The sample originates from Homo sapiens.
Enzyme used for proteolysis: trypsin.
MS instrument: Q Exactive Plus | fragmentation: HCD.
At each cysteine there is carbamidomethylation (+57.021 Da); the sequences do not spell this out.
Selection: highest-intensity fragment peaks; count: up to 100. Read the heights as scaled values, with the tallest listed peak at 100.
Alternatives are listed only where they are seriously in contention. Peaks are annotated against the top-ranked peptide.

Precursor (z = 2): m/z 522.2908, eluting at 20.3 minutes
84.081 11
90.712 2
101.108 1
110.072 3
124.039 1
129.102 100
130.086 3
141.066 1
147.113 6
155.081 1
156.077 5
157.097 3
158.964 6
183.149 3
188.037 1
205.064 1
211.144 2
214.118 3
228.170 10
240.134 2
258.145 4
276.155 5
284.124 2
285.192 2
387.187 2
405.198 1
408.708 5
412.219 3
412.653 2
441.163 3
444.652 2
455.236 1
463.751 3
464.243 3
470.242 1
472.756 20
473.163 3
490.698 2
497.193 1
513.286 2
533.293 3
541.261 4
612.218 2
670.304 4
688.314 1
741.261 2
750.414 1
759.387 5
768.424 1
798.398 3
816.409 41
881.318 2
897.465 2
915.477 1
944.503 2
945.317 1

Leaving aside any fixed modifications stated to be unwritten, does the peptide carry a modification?
Negative.

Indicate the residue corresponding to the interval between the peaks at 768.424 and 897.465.
The residue mass of glutamate (E) is 129.043, which matches the gap of 129.041.

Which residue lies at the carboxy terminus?
K, that is, lysine.

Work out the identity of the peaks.
84.08 immonium K-NH3, 101.11 immonium K, 129.10 y1-H2O, 130.09 y1-NH3, 147.11 y1, 155.08 int(GP), 211.14 b2-NH3, 228.17 b2, 258.15 y2-H2O, 276.16 y2, 284.12 int(GPE), 285.19 b3, 387.19 y3-H2O, 405.20 y3, 408.71 y7++, 412.22 int(KGPE), 463.75 y8-H2O++, 464.24 y8-NH3++, 472.76 y8++, 513.29 p-H2O++, 533.29 y4, 750.41 b7-H2O, 759.39 y6, 768.42 b7, 798.40 y7-H2O, 816.41 y7, 897.47 b8, 944.50 y8

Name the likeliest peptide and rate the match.
VKGPEKEEK
Confidence in the match: confident, 99%
Probably mixed in: VGM[Oxidation]EDM[Oxidation]GHH, charge 2, m/z 522.70; its peaks: 156.08 y1, 157.10 b2, 497.19 y4, 612.22 y5, 741.26 y6, 945.32 y8